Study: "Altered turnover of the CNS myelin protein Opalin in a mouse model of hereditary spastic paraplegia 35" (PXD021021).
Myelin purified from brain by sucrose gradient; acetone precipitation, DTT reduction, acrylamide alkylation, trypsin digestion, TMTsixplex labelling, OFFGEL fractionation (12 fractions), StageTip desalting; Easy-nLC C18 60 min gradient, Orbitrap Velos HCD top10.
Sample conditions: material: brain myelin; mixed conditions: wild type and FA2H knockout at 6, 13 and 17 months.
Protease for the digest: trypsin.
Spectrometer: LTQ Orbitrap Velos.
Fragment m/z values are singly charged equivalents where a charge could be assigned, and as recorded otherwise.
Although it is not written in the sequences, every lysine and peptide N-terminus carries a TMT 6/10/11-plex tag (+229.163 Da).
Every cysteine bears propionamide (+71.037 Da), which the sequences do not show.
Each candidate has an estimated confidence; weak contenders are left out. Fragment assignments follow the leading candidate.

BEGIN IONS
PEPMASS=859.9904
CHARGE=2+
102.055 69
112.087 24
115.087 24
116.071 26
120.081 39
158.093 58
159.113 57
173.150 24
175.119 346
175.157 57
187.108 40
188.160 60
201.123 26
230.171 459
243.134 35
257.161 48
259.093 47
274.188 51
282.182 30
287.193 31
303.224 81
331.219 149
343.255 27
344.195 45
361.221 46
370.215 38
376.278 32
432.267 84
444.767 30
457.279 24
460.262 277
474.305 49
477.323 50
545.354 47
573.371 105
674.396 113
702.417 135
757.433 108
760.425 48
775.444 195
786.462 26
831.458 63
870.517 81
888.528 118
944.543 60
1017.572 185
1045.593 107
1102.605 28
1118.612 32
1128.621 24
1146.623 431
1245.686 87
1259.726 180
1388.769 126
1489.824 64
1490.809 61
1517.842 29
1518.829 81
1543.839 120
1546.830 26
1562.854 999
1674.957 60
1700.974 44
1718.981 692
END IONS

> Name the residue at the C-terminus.
Arginine (R).

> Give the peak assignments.
imm E at 102.055 | imm R-17 at 112.087 | y1-17 at 158.093 | int SV-28 at 159.113 | y1 at 175.119 | int SV at 187.108 | int LS at 201.123 | cleaved tag at 230.171 | int EL at 243.134 | y2-17 at 257.161 | int EE at 259.093 | y2 at 274.188 | a1 at 303.224 | b1 at 331.219 | y3-17 at 344.195 | y3 at 361.221 | a2 at 432.267 | y4-17 at 457.279 | b2 at 460.262 | y4 at 474.305 | a3 at 545.354 | y5 at 573.371 | b4 at 674.396 | y6 at 702.417 | b5-18 at 757.433 | b5 at 775.444 | y7 at 831.458 | b6-18 at 870.517 | b6 at 888.528 | y8 at 944.543 | b7 at 1017.572 | y9 at 1045.593 | a8 at 1118.612 | y10-18 at 1128.621 | b8 at 1146.623 | b9 at 1245.686 | y11 at 1259.726 | y12 at 1388.769 | precursor at 1718.981

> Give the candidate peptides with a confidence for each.
TELTTLEEVLSVR [0.99]

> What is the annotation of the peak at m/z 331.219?
For m/z 331.219, the assignment is b1: the first residue (T), charge 1+.

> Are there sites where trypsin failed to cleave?
No site was missed.

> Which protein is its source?
Protein tweety homolog 1 (Ttyh1, Q9D3A9), residues 153 to 165.